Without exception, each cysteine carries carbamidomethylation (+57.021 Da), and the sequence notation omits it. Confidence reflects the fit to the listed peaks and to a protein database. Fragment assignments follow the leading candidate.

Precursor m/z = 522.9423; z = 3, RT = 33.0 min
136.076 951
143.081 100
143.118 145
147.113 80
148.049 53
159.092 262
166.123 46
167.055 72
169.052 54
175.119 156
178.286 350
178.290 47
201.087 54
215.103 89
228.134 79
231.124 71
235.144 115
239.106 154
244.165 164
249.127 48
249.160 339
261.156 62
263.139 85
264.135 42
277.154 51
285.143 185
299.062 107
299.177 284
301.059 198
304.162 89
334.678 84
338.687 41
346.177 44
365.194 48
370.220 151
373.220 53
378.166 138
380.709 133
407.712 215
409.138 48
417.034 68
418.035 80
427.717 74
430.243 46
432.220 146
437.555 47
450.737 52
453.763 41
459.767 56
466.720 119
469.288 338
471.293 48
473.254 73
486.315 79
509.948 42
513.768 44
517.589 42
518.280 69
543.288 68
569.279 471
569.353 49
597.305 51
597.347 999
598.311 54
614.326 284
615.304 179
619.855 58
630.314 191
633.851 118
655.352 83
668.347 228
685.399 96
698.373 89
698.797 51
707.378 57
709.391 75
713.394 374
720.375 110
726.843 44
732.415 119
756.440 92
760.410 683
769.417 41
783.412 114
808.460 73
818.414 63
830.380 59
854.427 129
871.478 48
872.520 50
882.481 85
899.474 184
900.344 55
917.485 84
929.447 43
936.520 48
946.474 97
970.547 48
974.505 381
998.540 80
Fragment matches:
175.119	y1+
304.162	y2+
432.220	y3+
569.279	y4+
285.143	y4++
668.347	y5+
334.678	y5++
854.427	y6+
427.717	y6++
543.288	b5+
614.326	b6+
713.394	b7+
899.474	b8+
998.540	b9+
263.139	b5-H2O++
597.305	b6-NH3+
685.399	a7+
871.478	a8+
970.547	a9+
365.194	internal VHQ
159.092	imm(W)
Best candidate: SRVEAAVWVHQER 0.99
Modified residues: none
Theoretical neutral mass: 1565.8063 Da
Mass error: -0.8 ppm
Intensity explained: 24%
Protein match: Nitrate/nitrite response regulator protein NarL (narL, P0AF30)
Residues: 202-214
Protein's organism: Escherichia coli

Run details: The specimen is from Escherichia coli. Recorded for this sample: run type: fraction series; strain: K12; material: affinity pull-down eluate from cell lysate; genotype: SPA-tagged rpoB; treatment: anti-FLAG pull-down, bait RpoB; extract: sulfo-SDA crosslinked tryptic peptides, peptide size exclusion fraction; fraction: SEC fraction 11. The peptides come from proteins digested with trypsin. These spectra were measured on Orbitrap Fusion Lumos.